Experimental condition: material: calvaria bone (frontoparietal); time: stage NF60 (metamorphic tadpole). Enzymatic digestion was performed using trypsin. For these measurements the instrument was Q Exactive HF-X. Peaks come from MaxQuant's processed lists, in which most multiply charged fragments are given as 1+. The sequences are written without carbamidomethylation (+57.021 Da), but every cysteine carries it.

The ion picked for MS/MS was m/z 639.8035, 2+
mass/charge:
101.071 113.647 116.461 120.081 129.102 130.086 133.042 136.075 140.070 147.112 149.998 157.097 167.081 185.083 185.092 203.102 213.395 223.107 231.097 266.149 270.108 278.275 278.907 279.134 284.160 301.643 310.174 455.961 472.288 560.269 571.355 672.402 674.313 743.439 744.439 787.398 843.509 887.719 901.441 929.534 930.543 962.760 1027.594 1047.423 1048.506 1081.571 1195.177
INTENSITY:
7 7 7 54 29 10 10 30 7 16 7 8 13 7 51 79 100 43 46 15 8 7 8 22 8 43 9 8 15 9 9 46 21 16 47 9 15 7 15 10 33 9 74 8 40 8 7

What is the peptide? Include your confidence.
{"TEFNLNSYYK": 0.99}

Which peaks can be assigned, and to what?
120.081 [Imm-F], 129.102 [y1-H2O], 130.086 [y1-NH3], 136.075 [Imm-Y], 147.112 [y1], 203.102 [a2], 231.097 [b2], 310.174 [y2], 560.269 [y4], 674.313 [y5], 787.398 [y6], 901.441 [y7], 1048.506 [y8]

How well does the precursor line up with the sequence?
Taking 639.8037 as the calculated m/z, the error equals -0.3 ppm.

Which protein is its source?
Collagen alpha-1(XII) chain (col12a1.L, A0A8J1KP05), residues 190 to 199; it is shared, with other genes numbering 2.